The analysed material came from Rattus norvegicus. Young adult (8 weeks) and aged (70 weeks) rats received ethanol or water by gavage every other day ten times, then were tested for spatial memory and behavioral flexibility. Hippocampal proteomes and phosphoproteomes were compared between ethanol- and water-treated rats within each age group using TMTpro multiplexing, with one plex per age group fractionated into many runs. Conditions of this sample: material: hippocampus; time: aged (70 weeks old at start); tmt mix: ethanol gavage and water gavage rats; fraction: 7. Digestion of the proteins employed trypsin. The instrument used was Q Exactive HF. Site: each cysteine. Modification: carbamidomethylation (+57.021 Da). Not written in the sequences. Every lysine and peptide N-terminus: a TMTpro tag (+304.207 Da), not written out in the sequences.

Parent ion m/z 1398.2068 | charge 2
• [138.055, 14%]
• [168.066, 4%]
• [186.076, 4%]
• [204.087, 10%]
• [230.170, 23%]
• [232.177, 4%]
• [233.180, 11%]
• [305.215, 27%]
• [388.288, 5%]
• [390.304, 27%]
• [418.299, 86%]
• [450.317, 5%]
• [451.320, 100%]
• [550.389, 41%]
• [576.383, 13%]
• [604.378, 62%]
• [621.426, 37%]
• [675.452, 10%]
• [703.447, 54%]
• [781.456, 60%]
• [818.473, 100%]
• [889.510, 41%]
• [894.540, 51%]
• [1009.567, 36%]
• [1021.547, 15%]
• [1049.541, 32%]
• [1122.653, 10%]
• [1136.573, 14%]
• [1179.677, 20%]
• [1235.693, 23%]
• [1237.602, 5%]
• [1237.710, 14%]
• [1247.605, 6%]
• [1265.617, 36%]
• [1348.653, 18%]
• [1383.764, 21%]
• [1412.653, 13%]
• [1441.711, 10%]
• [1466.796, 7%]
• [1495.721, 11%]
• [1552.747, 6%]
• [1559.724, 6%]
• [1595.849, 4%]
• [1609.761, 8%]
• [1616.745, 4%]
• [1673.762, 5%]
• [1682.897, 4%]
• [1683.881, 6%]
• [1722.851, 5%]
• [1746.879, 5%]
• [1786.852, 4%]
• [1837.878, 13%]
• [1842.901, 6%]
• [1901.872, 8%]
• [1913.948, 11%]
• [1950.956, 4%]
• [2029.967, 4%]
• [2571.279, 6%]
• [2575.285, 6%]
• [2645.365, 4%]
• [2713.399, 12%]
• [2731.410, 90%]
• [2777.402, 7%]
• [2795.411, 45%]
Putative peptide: LWVDACSEM[Oxidation]FGGLDICAVK
Confidence in the match: confident
Mods: oxidation on M9
Calculated mass: 2794.3989 Da
Precursor mass error: +0.0 ppm
Matched intensity: 80%
Bonds covered: 18 of 18
Protein: Synapsin-2 (Syn2, Q63537)
Residues: 356-374
Species: Rattus norvegicus
Measured neutral mass: 2794.399 Da
Ion assignments: [(305.215, "tag ion"), (390.304, "a1"), (418.299, "b1"), (451.320, "y1"), (550.389, "y2"), (576.383, "a2"), (604.378, "b2"), (621.426, "y3"), (675.452, "a3"), (703.447, "b3"), (781.456, "y4"), (818.473, "b4"), (889.510, "b5"), (894.540, "y5"), (1009.567, "y6"), (1021.547, "a6"), (1049.541, "b6"), (1122.653, "y7"), (1136.573, "b7"), (1179.677, "y8"), (1247.605, "b8-H2O"), (1265.617, "b8"), (1348.653, "b9-CH4SO"), (1383.764, "y10"), (1412.653, "b9"), (1466.796, "y11-CH4SO"), (1495.721, "b10-CH4SO"), (1552.747, "b11-CH4SO"), (1559.724, "b10"), (1595.849, "y12-CH4SO"), (1609.761, "b12-CH4SO"), (1616.745, "b11"), (1673.762, "b12"), (1722.851, "b13-CH4SO"), (1746.879, "y13"), (1786.852, "b13"), (1837.878, "b14-CH4SO"), (1842.901, "y14-CH4SO"), (1901.872, "b14"), (1913.948, "y15-CH4SO"), (1950.956, "b15-CH4SO"), (2795.411, "precursor")]